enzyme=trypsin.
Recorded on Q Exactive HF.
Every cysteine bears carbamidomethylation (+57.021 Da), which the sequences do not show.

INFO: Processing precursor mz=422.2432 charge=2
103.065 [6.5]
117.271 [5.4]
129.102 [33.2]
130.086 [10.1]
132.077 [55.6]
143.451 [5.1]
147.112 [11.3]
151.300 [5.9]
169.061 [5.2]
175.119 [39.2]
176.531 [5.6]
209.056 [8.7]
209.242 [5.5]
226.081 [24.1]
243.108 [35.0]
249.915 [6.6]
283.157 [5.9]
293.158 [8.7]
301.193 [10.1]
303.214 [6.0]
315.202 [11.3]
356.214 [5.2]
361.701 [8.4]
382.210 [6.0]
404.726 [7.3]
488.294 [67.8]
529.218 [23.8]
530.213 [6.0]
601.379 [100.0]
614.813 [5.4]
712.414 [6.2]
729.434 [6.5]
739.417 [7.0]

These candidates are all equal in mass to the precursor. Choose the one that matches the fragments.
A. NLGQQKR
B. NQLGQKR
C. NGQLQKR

B: NQLGQKR.

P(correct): 99%
Assigned peaks: 175.119 [y1], 303.214 [y2], 488.294 [y4], 601.379 [y5], 301.193 [y5++], 729.434 [y6], 243.108 [b2], 712.414 [y6-NH3], 226.081 [b2-NH3]